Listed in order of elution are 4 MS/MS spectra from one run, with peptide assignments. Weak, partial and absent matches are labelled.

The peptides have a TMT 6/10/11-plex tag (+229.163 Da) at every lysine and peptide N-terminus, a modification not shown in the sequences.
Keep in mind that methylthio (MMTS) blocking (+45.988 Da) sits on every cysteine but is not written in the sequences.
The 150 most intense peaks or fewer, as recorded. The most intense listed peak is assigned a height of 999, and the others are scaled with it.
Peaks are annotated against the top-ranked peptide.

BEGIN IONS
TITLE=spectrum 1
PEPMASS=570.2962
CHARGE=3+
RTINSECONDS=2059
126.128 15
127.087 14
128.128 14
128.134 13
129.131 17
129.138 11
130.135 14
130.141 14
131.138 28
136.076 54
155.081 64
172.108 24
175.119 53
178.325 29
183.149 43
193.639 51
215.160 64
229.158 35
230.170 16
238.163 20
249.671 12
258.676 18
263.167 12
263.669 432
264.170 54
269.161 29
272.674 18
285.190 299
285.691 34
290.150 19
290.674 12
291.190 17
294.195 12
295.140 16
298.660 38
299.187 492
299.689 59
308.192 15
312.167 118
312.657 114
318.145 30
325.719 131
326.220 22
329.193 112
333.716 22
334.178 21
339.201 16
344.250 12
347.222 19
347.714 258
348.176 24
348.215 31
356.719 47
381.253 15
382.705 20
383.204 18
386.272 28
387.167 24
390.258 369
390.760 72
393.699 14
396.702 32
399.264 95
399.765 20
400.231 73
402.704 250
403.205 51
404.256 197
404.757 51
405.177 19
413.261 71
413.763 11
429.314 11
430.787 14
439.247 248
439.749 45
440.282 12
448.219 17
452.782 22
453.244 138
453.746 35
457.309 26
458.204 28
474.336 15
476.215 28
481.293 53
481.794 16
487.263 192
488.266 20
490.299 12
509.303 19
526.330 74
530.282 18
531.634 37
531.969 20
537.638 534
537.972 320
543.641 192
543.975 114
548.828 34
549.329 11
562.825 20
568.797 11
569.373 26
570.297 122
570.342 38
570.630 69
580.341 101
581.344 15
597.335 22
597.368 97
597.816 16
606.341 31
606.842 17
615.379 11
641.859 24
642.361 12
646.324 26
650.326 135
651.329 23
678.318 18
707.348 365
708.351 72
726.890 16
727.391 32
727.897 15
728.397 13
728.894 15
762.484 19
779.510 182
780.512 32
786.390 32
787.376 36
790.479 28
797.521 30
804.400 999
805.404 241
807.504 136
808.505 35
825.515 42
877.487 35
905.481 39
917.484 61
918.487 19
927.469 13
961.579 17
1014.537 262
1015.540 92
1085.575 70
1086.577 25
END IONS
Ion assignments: no ion series assigned
Proposed sequence: none found

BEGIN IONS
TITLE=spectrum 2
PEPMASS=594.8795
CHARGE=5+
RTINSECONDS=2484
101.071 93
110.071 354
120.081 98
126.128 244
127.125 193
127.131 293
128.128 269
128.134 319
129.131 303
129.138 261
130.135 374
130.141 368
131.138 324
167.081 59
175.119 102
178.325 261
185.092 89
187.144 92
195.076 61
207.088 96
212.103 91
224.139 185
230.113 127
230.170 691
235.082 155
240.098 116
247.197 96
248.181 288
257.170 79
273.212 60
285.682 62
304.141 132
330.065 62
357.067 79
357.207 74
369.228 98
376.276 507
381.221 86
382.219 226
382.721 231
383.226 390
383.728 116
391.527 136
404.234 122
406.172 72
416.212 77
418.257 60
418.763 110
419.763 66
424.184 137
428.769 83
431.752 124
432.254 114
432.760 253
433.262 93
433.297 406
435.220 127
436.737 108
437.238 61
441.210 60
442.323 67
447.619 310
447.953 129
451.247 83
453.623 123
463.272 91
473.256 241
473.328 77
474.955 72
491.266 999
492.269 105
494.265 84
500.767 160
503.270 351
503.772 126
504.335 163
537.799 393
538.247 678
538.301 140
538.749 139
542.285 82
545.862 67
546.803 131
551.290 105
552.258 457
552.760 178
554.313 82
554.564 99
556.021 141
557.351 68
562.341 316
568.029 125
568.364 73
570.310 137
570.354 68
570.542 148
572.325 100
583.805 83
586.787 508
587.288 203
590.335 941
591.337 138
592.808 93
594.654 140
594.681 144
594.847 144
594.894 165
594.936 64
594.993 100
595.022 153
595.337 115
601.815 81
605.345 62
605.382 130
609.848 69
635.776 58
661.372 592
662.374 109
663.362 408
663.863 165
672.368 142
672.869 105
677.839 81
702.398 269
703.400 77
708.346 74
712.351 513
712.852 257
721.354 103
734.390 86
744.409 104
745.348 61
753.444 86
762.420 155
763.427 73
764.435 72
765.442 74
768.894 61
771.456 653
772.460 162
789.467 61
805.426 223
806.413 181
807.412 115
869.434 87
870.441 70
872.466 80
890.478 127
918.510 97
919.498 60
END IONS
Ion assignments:
y1	376.276
y2	433.297
y3	504.335
y4	605.382
y6	869.434
y6++	435.220
y9++	635.776
y9+++	424.184
b2	404.234
b3	491.266
b4	590.335
b5	661.372
b6	762.420
b7	890.478
y6-H3PO4	771.456
y9-H3PO4++	586.787
b3-H2O	473.256
b4-H2O	572.325
b6-H2O	744.409
b7-H2O	872.466
a3	463.272
a4	562.341
TAG-H2O internal	212.103
TAG internal	230.113
immonium Q	101.071
immonium H	110.071
whole tag	230.170
reporter ion	126.128
reporter ion	127.125
reporter ion	127.131
reporter ion	128.128
reporter ion	128.134
reporter ion	129.131
reporter ion	129.138
reporter ion	130.135
reporter ion	130.141
reporter ion	131.138
b3 13C	492.269
y9-H3PO4++ 13C	587.288
b4 13C	591.337
b5 13C	662.374
b6 13C	763.427
b6 13C2	764.435
y6-H3PO4 13C	772.460
y6 13C	870.441
Proposed sequence: SSSVATQQT[Phospho]TLSSIPS[Phospho]HPS[Phospho]TAGK
Certainty: speculative, 35%
Could also be: SSSVATQQT[Phospho]TLS[Phospho]SIPSHPS[Phospho]TAGK, speculative, 20%; SSSVATQQT[Phospho]TLSS[Phospho]IPSHPS[Phospho]TAGK, speculative, 20%; SSSVATQQTT[Phospho]LSSIPS[Phospho]HPS[Phospho]TAGK, speculative, 10%

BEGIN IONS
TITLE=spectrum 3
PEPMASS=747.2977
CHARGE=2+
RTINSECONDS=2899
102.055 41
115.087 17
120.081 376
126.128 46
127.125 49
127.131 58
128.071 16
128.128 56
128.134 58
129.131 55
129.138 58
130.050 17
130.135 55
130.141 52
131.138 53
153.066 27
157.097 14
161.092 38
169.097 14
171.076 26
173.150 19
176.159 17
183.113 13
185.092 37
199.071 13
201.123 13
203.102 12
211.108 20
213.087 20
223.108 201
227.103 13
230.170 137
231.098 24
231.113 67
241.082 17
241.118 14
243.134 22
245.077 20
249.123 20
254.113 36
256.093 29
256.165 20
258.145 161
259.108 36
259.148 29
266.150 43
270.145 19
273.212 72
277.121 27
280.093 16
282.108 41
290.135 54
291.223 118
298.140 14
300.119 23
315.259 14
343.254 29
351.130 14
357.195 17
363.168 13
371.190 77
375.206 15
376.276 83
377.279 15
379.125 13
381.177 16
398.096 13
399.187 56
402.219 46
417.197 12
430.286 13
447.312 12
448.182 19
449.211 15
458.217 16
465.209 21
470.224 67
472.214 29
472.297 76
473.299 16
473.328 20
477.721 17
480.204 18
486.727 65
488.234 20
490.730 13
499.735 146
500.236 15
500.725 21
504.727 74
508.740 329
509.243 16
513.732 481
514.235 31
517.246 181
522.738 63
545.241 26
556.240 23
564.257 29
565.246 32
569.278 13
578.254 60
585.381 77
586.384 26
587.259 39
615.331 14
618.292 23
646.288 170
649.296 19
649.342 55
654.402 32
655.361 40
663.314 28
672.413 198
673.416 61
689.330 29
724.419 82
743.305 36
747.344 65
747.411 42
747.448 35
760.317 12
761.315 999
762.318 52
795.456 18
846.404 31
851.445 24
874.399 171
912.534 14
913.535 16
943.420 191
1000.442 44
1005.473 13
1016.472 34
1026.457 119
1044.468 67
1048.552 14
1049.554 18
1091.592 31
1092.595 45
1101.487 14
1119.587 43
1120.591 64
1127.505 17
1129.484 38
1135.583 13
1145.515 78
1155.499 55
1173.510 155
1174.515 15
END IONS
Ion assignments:
y2	223.108
b2	402.219
b3	517.246
b4	646.288
b5	761.315
b6	874.399
b5-H2O	743.305
b7-H3PO4	943.420
b8-H3PO4	1044.468
b9-H3PO4	1173.510
a4	618.292
a6	846.404
S[Phospho]TE internal	398.096
immonium E	102.055
immonium F	120.081
whole tag	230.170
reporter ion	126.128
reporter ion	127.125
reporter ion	127.131
reporter ion	128.128
reporter ion	128.134
reporter ion	129.131
reporter ion	129.138
reporter ion	130.135
reporter ion	130.141
reporter ion	131.138
b5 13C	762.318
b9-H3PO4 13C	1174.515
Proposed sequence: GDDEDIS[Phospho]TEFG
Certainty: good, 95%
Mass error: -0.1 ppm | Specificity: one end was not made by the enzyme | Order not shown by the fragments: G1-D2, S7-E9, F10-G11

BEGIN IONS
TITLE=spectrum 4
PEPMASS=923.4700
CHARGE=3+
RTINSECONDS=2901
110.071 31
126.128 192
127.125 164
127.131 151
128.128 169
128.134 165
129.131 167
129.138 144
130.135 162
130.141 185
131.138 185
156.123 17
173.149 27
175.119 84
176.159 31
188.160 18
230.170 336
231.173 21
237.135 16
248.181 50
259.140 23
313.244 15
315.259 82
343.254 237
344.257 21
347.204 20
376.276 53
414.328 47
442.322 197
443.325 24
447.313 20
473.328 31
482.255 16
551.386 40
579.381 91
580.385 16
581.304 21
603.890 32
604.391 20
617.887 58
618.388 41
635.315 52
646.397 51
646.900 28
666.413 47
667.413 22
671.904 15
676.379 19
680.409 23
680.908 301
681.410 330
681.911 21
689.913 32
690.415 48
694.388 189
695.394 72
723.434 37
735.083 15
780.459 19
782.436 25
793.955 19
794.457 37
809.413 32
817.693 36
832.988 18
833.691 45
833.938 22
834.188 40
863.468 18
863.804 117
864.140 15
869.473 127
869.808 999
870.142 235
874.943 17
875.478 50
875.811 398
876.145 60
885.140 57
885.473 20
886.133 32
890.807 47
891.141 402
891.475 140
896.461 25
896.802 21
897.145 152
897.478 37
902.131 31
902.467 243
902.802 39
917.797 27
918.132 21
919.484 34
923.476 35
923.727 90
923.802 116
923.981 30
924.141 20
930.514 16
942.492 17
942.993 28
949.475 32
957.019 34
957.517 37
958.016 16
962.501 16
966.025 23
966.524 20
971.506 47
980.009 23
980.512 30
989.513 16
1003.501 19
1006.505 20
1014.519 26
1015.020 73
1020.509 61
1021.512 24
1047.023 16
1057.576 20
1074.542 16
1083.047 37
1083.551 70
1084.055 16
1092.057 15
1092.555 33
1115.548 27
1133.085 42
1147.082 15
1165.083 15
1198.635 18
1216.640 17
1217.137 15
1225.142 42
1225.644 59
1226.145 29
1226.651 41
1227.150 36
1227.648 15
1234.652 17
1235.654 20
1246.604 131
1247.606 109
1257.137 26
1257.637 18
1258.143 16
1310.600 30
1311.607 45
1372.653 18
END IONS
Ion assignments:
y1	175.119
y3	347.204
y5	581.304
y6	694.388
y7	809.413
y12	1310.600
b1	343.254
b2	442.322
b3	579.381
b4	666.413
b5	723.434
b8++	617.887
b9++	646.397
y2-NH3	259.140
y6-H2O	676.379
y9-CH4SO	949.475
y10-CH4SO	1020.509
y12-CH4SO	1246.604
b10-H3PO4++	680.908
b12-H3PO4++	793.955
b12-H2O++	833.938
a1	315.259
a2	414.328
a3	551.386
parent-H3PO4+++	890.807
parent-CH4SO+++	902.131
parent-NH3+++	917.797
immonium H	110.071
whole tag	230.170
reporter ion	126.128
reporter ion	127.125
reporter ion	127.131
reporter ion	128.128
reporter ion	128.134
reporter ion	129.131
reporter ion	129.138
reporter ion	130.135
reporter ion	130.141
reporter ion	131.138
whole tag 13C	231.173
b1 13C	344.257
b2 13C	443.325
b3 13C	580.385
b8++ 13C	618.388
b9++ 13C	646.900
b4 13C	667.413
b10-H3PO4++ 13C	681.410
b10-H3PO4++ 13C2	681.911
y6 13C	695.394
parent-NH3+++ 13C	918.132
y10-CH4SO 13C	1021.512
y12-CH4SO 13C	1247.606
y12 13C	1311.607
Proposed sequence: LVHSGPGKGS[Phospho]PQ[Deamidated]AGM[Oxidation]DLSFATR
Certainty: fair, 70%
Could also be: LVHSGPGKGS[Phospho]PQAGM[Oxidation]DLSFATR selected as M+1, speculative, 20%

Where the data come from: The sample was sourced from Mus musculus. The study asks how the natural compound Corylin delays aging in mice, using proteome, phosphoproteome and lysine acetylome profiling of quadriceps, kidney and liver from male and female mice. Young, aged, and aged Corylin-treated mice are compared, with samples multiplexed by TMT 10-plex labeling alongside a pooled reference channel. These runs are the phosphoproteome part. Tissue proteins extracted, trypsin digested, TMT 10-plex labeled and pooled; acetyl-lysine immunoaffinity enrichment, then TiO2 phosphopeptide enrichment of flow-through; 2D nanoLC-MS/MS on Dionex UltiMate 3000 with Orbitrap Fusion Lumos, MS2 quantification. Conditions of this sample: strain: C57BL/6J; material: quadriceps muscle; extract: TiO2 phosphopeptide enrichment (acetyl-lysine flow-through); sex: male; mixed groups: young, aged, aged + Corylin, pooled reference. Enzyme: trypsin. Instrument = Orbitrap Fusion Lumos.